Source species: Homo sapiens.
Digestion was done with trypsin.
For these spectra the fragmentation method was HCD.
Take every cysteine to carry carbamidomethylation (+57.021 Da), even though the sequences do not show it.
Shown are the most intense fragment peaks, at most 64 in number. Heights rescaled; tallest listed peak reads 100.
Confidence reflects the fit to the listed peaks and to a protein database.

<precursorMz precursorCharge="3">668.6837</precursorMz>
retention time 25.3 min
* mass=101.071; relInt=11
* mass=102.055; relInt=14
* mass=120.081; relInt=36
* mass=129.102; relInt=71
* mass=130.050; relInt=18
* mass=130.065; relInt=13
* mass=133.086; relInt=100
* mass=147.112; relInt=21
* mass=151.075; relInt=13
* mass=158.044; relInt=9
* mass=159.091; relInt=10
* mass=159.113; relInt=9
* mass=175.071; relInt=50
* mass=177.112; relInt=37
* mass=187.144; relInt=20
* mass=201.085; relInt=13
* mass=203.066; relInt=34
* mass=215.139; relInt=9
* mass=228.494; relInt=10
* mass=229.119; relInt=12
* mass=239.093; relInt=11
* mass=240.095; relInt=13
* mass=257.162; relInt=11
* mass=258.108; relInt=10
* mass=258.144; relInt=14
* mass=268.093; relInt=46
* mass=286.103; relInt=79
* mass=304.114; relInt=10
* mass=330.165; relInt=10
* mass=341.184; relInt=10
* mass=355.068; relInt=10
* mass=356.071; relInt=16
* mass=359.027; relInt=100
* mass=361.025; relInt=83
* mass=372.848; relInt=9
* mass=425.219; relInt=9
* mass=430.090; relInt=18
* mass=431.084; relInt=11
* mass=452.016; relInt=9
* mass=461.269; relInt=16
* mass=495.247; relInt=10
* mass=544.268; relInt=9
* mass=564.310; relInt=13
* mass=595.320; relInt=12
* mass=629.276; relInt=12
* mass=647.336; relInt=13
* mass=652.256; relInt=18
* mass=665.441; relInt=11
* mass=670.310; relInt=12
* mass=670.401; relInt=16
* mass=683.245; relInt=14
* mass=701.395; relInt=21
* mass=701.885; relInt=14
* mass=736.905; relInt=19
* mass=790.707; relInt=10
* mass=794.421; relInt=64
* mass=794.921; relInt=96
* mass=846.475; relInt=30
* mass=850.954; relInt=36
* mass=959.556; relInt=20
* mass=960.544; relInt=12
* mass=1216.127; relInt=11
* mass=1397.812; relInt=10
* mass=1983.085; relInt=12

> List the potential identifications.
  DSTLDAAEEIIKAWSVQK (0.99)

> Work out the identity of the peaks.
imm(Q) at 101.071, imm(E) at 102.055, y(1)-H2O at 129.102, y(1) at 147.112, imm(W) at 159.091, a(2) at 175.071, b(2) at 203.066, internal-DAA at 258.108, y(2)-NH3 at 258.144, b(3)-H2O at 286.103, b(3) at 304.114, internal-TLD at 330.165, y(4) at 461.269, y(12)++ at 701.395, y(13)++ at 736.905, y(14)++ at 794.421, y(14)++ isotope at 794.921, y(7) at 846.475, y(15)++ at 850.954, y(8) at 959.556

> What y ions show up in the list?
y1, y4, y7, y8, y12, y13, y14 and y15.

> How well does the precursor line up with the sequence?
The m/z calculates to 668.6810, so the error is +4.1 ppm.